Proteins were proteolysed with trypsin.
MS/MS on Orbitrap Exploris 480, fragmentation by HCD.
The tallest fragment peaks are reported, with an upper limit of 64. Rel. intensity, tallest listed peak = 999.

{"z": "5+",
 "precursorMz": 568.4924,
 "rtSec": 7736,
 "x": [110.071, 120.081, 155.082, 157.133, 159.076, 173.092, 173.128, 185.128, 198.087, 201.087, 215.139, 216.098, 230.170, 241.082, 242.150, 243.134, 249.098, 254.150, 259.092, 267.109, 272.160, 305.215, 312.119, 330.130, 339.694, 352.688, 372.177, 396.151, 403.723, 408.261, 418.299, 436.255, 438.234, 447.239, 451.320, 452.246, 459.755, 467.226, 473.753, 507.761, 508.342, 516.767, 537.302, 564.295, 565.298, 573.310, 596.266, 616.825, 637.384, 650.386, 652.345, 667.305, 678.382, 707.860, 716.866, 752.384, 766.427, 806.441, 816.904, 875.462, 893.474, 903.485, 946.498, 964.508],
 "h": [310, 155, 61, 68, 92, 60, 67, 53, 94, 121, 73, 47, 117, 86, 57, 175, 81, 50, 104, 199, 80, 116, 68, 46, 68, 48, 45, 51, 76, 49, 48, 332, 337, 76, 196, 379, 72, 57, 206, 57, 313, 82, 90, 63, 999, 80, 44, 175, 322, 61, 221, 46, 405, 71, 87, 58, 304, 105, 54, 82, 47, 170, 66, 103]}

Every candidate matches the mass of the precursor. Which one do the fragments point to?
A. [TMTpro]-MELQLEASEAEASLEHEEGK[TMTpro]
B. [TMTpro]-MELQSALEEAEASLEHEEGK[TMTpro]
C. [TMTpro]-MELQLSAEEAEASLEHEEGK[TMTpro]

B fits best. Totals of matched b and y ions: 17 for A, 19 for B and 17 for C.

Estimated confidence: near certain, 99%
Identified fragments: [(565.298, "b2"), (678.382, "b3"), (452.246, "y5++"), (436.255, "b1"), (637.384, "y3"), (508.342, "y2"), (110.071, "imm(H)"), (766.427, "y4"), (652.345, "y9++"), (267.109, "EH internal"), (451.320, "y1"), (243.134, "EL internal"), (616.825, "y8++"), (903.485, "y5"), (201.087, "EA internal"), (305.215, "tag ion"), (806.441, "b4"), (259.092, "EE internal"), (964.508, "b6"), (198.087, "QS-H2O internal"), (159.076, "SA internal"), (537.302, "a2"), (716.866, "y10++"), (241.082, "EE-H2O internal"), (516.767, "y6++"), (875.462, "b5-H2O"), (249.098, "EH-H2O internal"), (272.160, "SAL internal"), (573.310, "y7++"), (215.139, "EL-CO internal"), (707.860, "y10-H2O++"), (157.133, "AL-CO internal"), (312.119, "EEA-H2O internal"), (946.498, "b6-H2O"), (650.386, "a3"), (173.092, "EA-CO internal"), (752.384, "y11++"), (242.150, "LQ internal"), (467.226, "SLEH internal"), (507.761, "y6-H2O++"), (816.904, "y12++"), (185.128, "AL internal"), (396.151, "EHE internal"), (254.150, "SAL-H2O internal"), (408.261, "a1"), (893.474, "b5"), (216.098, "QS internal"), (330.130, "EEA internal"), (372.177, "LEE internal")]